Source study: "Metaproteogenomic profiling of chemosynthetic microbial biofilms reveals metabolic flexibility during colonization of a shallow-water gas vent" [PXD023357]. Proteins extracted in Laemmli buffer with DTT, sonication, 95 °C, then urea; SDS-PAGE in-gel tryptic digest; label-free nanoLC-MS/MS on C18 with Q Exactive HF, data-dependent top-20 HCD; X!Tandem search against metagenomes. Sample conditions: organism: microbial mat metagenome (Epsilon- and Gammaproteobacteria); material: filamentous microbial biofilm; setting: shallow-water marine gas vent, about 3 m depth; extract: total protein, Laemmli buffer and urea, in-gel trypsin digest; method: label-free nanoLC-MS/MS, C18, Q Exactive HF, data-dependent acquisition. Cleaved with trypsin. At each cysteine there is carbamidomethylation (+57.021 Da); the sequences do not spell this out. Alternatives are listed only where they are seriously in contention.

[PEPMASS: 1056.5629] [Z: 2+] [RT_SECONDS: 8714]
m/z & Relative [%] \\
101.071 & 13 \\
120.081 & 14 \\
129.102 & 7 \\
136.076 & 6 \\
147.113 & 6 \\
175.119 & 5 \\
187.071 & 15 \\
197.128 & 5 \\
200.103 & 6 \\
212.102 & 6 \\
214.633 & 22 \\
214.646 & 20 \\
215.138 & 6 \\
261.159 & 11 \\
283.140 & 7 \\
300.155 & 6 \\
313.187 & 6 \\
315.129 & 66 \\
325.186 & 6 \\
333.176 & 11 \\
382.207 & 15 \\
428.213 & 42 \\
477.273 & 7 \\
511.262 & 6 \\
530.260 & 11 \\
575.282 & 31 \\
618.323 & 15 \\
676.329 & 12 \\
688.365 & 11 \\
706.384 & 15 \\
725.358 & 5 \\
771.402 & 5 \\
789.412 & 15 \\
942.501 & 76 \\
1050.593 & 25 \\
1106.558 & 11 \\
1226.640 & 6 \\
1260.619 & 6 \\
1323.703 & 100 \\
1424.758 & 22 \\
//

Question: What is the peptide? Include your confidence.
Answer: {"DAQIFLTPGGAVPNIWVDAK": "almost certain"}

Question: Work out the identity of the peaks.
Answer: {"147.113": "y(1)", "333.176": "y(3)", "618.323": "y(5)", "942.501": "y(8)", "1226.640": "y(12)", "1323.703": "y(13)", "1424.758": "y(14)", "187.071": "b(2)", "315.129": "b(3)", "428.213": "b(4)", "575.282": "b(5)", "688.365": "b(6)", "789.412": "b(7)", "129.102": "y(1)-H2O", "771.402": "b(7)-H2O", "197.128": "internal VP", "200.103": "internal AQ", "212.102": "internal PN", "215.138": "internal LT", "261.159": "internal IF", "283.140": "internal PGGA", "313.187": "internal AQI", "325.186": "internal PNI", "382.207": "internal AVPN", "511.262": "internal PNIW", "725.358": "internal PNIWVD", "101.071": "immonium Q", "120.081": "immonium F"}

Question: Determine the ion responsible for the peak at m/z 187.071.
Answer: It is b(2) at m/z 187.071: the first 2 residues (DA), charge 1+.

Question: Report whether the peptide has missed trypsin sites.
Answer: None were missed.

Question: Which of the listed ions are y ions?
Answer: y1, y3, y5, y8, y12, y13 and y14.